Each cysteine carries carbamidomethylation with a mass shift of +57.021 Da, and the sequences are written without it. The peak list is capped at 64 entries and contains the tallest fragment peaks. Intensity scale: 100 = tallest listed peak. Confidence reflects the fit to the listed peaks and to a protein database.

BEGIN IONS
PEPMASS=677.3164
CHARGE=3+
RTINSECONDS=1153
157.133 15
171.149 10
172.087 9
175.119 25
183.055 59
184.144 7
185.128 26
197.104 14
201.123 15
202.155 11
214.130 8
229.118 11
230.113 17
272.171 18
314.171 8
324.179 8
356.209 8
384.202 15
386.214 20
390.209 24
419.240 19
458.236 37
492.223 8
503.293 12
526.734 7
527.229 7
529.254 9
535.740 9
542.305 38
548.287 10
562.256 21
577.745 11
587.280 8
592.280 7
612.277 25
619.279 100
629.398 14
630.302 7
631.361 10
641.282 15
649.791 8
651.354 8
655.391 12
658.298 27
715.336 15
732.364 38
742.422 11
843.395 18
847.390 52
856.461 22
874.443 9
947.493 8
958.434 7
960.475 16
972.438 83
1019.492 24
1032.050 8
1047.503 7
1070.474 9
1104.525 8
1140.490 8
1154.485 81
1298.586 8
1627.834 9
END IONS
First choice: GRPAM[Oxidation]EPGNGSLDLGGDSAGR
Confidence: 99%
Monoisotopic mass: 2028.9283 Da | Mass error: -0.5 ppm | From protein: Heterogeneous nuclear ribonucleoprotein U (HNRNPU, Q00839) | Position in protein: 49-69 | Precursor neutral mass: 2028.927 Da
Fragment assignments:
y1: 175.119
y4: 390.209
y6: 562.256
y7: 619.279
y8: 732.364
y9: 847.390
y10: 960.475
y11: 1047.503
y12: 1104.525
b2: 214.130
b5: 529.254
b6: 658.298
b10++: 492.223
b11: 1070.474
b11++: 535.740
b12++: 592.280
b13: 1298.586
b13++: 649.791
y8-NH3: 715.336
b2-NH3: 197.104
b11-H2O++: 526.734
b11-NH3++: 527.229
a6: 630.302

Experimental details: Derived from Homo sapiens. Recorded for this sample: run type: fraction series; strain: Jurkat; material: cell lysate; extract: ubiquitinated peptides (COFRADIC enrichment); method: Q Exactive. The fragments were produced by HCD.